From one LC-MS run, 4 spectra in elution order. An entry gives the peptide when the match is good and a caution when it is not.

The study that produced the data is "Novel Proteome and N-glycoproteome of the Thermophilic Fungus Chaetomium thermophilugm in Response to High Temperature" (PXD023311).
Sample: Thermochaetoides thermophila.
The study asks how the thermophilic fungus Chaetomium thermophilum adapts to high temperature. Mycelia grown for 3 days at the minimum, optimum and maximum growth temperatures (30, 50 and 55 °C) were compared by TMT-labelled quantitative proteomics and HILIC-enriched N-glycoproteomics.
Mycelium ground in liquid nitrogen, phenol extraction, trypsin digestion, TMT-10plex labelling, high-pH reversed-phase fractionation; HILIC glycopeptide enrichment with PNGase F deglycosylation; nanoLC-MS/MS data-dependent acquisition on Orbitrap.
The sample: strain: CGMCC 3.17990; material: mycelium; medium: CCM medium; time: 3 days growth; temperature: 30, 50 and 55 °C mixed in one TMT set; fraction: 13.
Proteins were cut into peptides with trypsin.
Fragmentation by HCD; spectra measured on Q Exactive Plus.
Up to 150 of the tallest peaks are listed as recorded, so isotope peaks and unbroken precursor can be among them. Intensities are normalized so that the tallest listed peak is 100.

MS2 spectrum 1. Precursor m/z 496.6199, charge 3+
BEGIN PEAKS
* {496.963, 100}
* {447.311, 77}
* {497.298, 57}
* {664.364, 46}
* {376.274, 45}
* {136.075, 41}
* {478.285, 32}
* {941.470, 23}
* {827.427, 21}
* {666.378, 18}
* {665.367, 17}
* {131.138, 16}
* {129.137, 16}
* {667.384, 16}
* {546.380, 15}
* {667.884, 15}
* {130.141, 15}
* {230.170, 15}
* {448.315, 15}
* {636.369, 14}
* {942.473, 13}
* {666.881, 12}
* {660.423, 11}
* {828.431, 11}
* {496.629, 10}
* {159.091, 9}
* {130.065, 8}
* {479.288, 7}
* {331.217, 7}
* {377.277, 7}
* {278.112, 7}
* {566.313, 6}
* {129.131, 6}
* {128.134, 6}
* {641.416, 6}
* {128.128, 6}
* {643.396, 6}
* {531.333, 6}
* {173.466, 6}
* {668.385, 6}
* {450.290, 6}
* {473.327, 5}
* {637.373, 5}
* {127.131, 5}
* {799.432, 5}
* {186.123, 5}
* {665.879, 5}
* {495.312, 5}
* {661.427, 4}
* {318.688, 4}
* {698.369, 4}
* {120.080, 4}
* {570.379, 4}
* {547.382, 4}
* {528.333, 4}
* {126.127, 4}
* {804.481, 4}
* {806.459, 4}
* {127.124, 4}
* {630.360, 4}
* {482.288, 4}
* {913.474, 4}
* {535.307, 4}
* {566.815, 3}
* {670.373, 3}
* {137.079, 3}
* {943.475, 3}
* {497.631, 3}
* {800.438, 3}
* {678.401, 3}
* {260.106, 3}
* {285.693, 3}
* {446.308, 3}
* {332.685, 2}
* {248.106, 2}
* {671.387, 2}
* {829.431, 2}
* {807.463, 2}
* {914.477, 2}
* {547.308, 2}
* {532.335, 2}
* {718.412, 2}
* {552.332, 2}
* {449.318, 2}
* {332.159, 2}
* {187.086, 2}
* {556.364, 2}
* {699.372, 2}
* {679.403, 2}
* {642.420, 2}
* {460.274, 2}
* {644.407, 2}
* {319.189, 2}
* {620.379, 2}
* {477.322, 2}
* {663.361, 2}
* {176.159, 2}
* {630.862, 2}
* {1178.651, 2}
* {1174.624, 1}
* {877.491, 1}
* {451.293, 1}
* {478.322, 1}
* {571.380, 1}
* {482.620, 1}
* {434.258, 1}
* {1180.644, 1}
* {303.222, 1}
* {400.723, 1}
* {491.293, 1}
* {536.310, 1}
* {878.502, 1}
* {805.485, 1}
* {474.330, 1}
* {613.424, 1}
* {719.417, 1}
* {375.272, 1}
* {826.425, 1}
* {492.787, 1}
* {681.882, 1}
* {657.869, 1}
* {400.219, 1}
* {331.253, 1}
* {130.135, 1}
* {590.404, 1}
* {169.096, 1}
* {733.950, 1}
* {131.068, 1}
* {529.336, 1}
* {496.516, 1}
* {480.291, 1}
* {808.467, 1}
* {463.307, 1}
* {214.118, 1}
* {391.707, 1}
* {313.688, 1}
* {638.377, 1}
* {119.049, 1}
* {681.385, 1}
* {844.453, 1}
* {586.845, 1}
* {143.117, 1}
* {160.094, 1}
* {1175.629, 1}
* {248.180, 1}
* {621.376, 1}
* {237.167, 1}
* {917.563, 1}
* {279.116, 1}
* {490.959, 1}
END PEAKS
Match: (+229.16)-TFWYNVAK(+229.16) isolated at M+1
Probability: 99%
Formula: C67[13C]8H109N13[15N]2O16 | Share of listed intensity explained: 58% | Backbone bonds with an ion: 7 of 7 | Species: Chaetomium thermophilum | Observed mass: 1486.838 Da (M+1 peak)
Peak identities:
y1 +K(+229.16): 376.274
y2 +A: 447.311
y3 +V: 546.380
y4 +N: 660.423
b1 +(+229.16)-T: 331.217
b2 +F: 478.285
b3 +W: 664.364
b4 +Y: 827.427
b5 +N: 941.470
y4-NH3: 643.396
y5-NH3: 806.459
b2-H2O: 460.274
a1: 303.222
a2: 450.290
a3: 636.369
a4: 799.432
a5: 913.474
NV-CO internal: 186.123
NV internal: 214.118
YN internal: 278.112
F immonium: 120.080
Y immonium: 136.075
W immonium: 159.091
tag ion: 230.170
reporter ion: 126.127
reporter ion: 127.124
reporter ion: 127.131
reporter ion: 128.128
reporter ion: 128.134
reporter ion: 129.131
reporter ion: 129.137
reporter ion: 130.135
reporter ion: 130.141
reporter ion: 131.138
Y immonium iso1: 137.079
W immonium iso1: 160.094
YN internal iso1: 279.116
y1 iso1: 377.277
y2 iso1: 448.315
y2 iso2: 449.318
a2 iso1: 451.293
b2 iso1: 479.288
b2 iso2: 480.291
y3 iso1: 547.382
a3 iso1: 637.373
a3 iso2: 638.377
y4 iso1: 661.427
b3 iso1: 665.367
a4 iso1: 800.438
y5-NH3 iso1: 807.463
y5-NH3 iso2: 808.467
b4 iso1: 828.431
b4 iso2: 829.431
a5 iso1: 914.477
b5 iso1: 942.473
b5 iso2: 943.475

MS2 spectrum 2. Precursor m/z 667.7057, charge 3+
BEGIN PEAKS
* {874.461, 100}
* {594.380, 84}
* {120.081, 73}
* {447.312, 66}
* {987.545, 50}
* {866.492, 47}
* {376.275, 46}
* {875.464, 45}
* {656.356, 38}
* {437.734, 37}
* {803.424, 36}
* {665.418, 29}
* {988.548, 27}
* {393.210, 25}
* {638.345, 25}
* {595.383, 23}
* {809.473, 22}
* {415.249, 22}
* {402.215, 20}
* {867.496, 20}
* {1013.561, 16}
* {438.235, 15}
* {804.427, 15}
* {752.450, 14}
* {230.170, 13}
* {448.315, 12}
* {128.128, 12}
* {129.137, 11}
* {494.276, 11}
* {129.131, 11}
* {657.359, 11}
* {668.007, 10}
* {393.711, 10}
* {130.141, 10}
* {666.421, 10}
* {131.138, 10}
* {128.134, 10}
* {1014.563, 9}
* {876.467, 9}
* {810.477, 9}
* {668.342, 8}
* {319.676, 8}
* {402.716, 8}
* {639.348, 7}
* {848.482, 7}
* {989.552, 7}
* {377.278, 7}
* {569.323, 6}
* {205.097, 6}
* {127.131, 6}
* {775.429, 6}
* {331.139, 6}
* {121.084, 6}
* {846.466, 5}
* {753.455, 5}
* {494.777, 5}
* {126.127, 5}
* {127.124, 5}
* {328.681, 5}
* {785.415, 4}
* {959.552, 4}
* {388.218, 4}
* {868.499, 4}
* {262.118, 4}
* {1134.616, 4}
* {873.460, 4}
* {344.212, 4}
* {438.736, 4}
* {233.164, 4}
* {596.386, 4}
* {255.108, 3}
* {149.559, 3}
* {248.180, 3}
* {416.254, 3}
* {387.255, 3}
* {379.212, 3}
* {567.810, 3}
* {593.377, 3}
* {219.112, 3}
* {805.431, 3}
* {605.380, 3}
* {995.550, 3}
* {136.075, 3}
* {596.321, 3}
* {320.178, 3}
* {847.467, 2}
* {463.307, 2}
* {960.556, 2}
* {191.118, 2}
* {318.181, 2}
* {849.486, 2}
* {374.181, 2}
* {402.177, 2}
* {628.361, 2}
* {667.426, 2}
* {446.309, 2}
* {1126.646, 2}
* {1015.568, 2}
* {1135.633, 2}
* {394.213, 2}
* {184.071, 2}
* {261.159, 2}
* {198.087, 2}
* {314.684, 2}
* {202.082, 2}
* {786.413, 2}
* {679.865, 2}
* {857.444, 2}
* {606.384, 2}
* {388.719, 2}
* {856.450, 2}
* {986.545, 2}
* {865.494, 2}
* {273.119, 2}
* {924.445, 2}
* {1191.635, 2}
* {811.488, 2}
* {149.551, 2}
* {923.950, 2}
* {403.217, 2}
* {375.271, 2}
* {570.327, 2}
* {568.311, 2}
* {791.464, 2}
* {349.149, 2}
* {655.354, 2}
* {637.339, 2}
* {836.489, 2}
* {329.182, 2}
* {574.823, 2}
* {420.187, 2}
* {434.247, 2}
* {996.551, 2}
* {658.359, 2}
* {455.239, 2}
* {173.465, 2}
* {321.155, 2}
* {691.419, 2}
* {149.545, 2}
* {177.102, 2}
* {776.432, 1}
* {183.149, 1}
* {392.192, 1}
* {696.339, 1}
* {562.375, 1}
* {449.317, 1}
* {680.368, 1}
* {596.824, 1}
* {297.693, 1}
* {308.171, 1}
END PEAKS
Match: (+229.16)-NAPGSFALFGGSAFAK(+229.16) isolated at M+1
Probability: 99%
Formula: C88[13C]8H144N20[15N]2O24 | Share of listed intensity explained: 80% | Backbone bonds with an ion: 14 of 15 | Species: Chaetomium thermophilum | Observed mass: 2000.095 Da (M+1 peak)
Peak identities:
y1 +K(+229.16): 376.275
y2 +A: 447.312
y3 +F: 594.380
y3^2: 297.693
y4 +A: 665.418
y5 +S: 752.450
y6 +G: 809.473
y7 +G: 866.492
y8 +F: 1013.561
y9 +L: 1126.646
b1 +(+229.16)-N: 344.212
b2 +A: 415.249
b4 +PG: 569.323
b5 +S: 656.356
b6 +F: 803.424
b7 +A: 874.461
b8 +L: 987.545
b9 +F: 1134.616
b10 +G: 1191.635
y6-H2O: 791.464
y7-H2O: 848.482
y8-H2O: 995.550
b5-H2O: 638.345
b6-H2O: 785.415
b7-H2O: 856.450
a2: 387.255
a5: 628.361
a6: 775.429
a7: 846.466
a8: 959.552
FG-CO internal: 177.102
GGS-H2O internal: 184.071
FA-CO internal: 191.118
GGS internal: 202.082
FG internal: 205.097
FA internal: 219.112
LF-CO internal: 233.164
LF internal: 261.159
FGG internal: 262.118
GGSA internal: 273.119
LFG internal: 318.181
FGGS internal: 349.149
F immonium: 120.081
tag ion: 230.170
reporter ion: 126.127
reporter ion: 127.124
reporter ion: 127.131
reporter ion: 128.128
reporter ion: 128.134
reporter ion: 129.131
reporter ion: 129.137
reporter ion: 130.141
reporter ion: 131.138
F immonium iso1: 121.084
y1 iso1: 377.278
b2 iso1: 416.254
y2 iso1: 448.315
y2 iso2: 449.317
b4 iso1: 570.327
y3 iso1: 595.383
y3 iso2: 596.386
b5-H2O iso1: 639.348
b5 iso1: 657.359
b5 iso2: 658.359
y4 iso1: 666.421
y4 iso2: 667.426
y5 iso1: 753.455
a6 iso1: 776.432
b6-H2O iso1: 786.413
b6 iso1: 804.427
b6 iso2: 805.431
y6 iso1: 810.477
a7 iso1: 847.467
y7-H2O iso1: 849.486
y7 iso1: 867.496
y7 iso2: 868.499
b7 iso1: 875.464
b7 iso2: 876.467
a8 iso1: 960.556
b8 iso1: 988.548
b8 iso2: 989.552
y8-H2O iso1: 996.551
y8 iso1: 1014.563
y8 iso2: 1015.568

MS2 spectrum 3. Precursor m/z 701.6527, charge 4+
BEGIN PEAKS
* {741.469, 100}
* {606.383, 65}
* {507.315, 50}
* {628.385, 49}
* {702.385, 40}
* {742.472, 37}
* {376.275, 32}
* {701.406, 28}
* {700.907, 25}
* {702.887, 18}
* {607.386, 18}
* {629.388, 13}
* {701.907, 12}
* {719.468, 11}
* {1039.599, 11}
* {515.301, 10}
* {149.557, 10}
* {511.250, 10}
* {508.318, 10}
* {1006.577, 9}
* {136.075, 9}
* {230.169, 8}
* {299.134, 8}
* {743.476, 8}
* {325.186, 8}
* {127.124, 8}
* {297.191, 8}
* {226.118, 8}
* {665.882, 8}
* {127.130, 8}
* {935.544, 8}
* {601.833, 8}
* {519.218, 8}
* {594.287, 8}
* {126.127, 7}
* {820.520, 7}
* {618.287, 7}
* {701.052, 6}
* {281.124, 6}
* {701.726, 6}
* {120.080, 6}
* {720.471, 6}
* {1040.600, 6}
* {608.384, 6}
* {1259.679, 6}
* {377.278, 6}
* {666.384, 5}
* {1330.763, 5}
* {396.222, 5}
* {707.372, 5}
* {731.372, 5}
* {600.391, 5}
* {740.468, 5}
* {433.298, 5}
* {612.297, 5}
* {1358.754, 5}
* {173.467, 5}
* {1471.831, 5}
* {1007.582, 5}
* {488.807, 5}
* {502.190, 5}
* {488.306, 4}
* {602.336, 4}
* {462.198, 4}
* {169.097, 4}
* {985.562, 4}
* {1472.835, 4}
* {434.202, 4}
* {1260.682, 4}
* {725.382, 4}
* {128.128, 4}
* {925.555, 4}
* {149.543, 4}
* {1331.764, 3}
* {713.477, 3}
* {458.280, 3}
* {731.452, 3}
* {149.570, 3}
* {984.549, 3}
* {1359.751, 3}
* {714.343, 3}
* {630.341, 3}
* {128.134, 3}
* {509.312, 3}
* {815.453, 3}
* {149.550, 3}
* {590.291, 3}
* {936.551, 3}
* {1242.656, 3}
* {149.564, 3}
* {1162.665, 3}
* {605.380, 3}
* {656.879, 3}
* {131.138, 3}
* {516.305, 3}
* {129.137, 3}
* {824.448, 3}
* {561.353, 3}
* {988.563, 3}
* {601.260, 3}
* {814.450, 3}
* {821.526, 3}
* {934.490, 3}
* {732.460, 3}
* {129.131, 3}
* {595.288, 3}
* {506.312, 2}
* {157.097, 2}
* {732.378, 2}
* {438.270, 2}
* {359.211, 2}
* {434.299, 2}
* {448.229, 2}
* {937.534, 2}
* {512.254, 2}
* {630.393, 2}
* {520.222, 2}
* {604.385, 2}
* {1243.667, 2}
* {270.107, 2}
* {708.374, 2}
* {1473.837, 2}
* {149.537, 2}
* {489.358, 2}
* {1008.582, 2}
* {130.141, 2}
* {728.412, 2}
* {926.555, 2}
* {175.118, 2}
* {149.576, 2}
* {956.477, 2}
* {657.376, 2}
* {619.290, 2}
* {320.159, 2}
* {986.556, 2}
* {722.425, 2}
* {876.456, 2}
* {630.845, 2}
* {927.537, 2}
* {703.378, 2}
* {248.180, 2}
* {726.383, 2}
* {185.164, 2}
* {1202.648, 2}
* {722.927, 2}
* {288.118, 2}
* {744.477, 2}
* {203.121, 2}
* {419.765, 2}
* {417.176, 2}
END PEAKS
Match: (+229.16)-EVGIIPSNYGVLPAGVADTIVMK(+229.16) isolated at M+2
Probability: 99%
Formula: C122[13C]8H215N27[15N]2O36S | Share of listed intensity explained: 67% | Backbone bonds with an ion: 19 of 22 | Species: Chaetomium thermophilum | Observed mass: 2802.582 Da (M+2 peak)
Peak identities:
y1 +K(+229.16): 376.275
y2 +M: 507.315
y3 +V: 606.383
y4 +I: 719.468
y5 +T: 820.520
y6 +D: 935.544
y7 +A: 1006.577
y9 +GV: 1162.665
y11 +PA: 1330.763
y11^2: 665.882
y12^2 +L: 722.425
b1 +(+229.16)-E: 359.211
b2 +V: 458.280
b3 +G: 515.301
b4 +I: 628.385
b5 +I: 741.469
b7 +PS: 925.555
b8 +N: 1039.599
b9 +Y: 1202.648
b10 +G: 1259.679
b11 +V: 1358.754
b12 +L: 1471.831
y7-H2O: 988.563
y11-H2O^2: 656.879
b10-NH3: 1242.656
a4: 600.391
a5: 713.477
VG internal: 157.097
PA internal: 169.097
PAG internal: 226.118
ADT-H2O internal: 270.107
PSN-H2O internal: 281.124
ADT internal: 288.118
PSN internal: 299.134
YGV internal: 320.159
PAGV internal: 325.186
PAGVA internal: 396.222
NYGV internal: 434.202
PSNY internal: 462.198
PAGVAD internal: 511.250
PSNYG internal: 519.218
PSNYGV internal: 618.287
Y immonium: 136.075
tag ion: 230.169
reporter ion: 126.127
reporter ion: 127.124
reporter ion: 127.130
reporter ion: 128.128
reporter ion: 128.134
reporter ion: 129.131
reporter ion: 129.137
reporter ion: 130.141
reporter ion: 131.138
y1 iso1: 377.278
y2 iso1: 508.318
PAGVAD internal iso1: 512.254
b3 iso1: 516.305
PSNYG internal iso1: 520.222
y3 iso1: 607.386
PSNYGV internal iso1: 619.290
b4 iso1: 629.388
b4 iso2: 630.393
y11-H2O^2 iso1: 657.376
y11^2 iso1: 666.384
y4 iso1: 720.471
y12^2 iso1: 722.927
b5 iso1: 742.472
b5 iso2: 743.476
b5 iso3: 744.477
y5 iso1: 821.526
b7 iso1: 926.555
y6 iso1: 936.551
y7 iso1: 1007.582
y7 iso2: 1008.582
b8 iso1: 1040.600
b10-NH3 iso1: 1243.667
b10 iso1: 1260.682
y11 iso1: 1331.764
b11 iso1: 1359.751
b12 iso1: 1472.835
b12 iso2: 1473.837

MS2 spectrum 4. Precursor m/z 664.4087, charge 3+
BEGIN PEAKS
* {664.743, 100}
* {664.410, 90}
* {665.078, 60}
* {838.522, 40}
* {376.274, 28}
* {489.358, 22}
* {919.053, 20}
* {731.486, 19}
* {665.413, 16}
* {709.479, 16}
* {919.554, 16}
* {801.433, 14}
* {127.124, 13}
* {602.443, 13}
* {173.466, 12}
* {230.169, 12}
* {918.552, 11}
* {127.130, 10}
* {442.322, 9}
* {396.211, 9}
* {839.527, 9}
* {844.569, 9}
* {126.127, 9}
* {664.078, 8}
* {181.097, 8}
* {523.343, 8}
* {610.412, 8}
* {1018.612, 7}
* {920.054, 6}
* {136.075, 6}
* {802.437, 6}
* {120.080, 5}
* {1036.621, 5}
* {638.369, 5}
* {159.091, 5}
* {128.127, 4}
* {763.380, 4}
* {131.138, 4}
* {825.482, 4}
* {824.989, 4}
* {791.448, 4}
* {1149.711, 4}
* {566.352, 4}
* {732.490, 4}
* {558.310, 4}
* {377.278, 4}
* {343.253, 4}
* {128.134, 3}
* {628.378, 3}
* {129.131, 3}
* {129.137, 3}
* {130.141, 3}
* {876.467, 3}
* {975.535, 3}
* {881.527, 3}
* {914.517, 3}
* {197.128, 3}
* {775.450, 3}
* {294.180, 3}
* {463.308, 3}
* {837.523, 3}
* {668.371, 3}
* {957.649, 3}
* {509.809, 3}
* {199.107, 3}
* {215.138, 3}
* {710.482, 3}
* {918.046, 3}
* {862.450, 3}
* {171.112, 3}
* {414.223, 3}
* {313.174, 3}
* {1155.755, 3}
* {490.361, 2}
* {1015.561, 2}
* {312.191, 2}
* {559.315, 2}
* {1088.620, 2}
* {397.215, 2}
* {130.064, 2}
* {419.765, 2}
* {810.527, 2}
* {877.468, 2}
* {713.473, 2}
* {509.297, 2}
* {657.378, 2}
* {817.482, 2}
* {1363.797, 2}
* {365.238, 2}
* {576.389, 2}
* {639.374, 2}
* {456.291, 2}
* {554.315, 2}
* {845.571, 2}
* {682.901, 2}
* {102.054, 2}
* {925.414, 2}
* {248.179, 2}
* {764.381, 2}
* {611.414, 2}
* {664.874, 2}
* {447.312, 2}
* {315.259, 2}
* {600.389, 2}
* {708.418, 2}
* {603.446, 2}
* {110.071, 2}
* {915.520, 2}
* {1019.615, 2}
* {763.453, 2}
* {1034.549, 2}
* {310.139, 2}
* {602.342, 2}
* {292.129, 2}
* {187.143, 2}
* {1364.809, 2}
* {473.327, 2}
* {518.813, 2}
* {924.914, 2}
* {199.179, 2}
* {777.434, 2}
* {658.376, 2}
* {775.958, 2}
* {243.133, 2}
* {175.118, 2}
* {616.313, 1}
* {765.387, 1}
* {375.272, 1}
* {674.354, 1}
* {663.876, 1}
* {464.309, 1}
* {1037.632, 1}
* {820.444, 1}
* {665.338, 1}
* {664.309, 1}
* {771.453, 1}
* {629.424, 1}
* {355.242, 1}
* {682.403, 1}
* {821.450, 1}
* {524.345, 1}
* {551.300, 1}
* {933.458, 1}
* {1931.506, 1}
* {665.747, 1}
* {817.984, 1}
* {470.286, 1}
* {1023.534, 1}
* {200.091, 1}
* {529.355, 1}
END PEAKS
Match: (+229.16)-LVSVPVVEEIVLSK(+229.16) with a sodium ion in place of a proton (+21.982 Da); the site is not settled
Probability: 40%
Could also be: other (confidence 60%)
Observed mass: 1990.204 Da
Peak identities:
y1 +K(+229.16): 376.274
y2 +S: 463.308
y3 +L: 576.389
y6^2 +E(+21.98)IV: 470.286
y10: 1363.797
y10^2: 682.403
y12^2 +SV: 775.450
y13^2 +V: 824.989
b1 +(+229.16)-L: 343.253
b2 +V: 442.322
b3 +S: 529.355
b4-H2O: 610.412
a1: 315.259
parent^3: 664.410
E immonium: 102.054
tag ion: 230.169
reporter ion: 126.127
reporter ion: 127.124
reporter ion: 127.130
reporter ion: 128.127
reporter ion: 128.134
reporter ion: 129.131
reporter ion: 129.137
reporter ion: 130.141
reporter ion: 131.138
y1 iso1: 377.278
y2 iso1: 464.309
b4-H2O iso1: 611.414
parent^3 iso1: 664.743
parent^3 iso2: 665.078
parent^3 iso3: 665.413
y10^2 iso1: 682.901
y12^2 iso1: 775.958
y10 iso1: 1364.809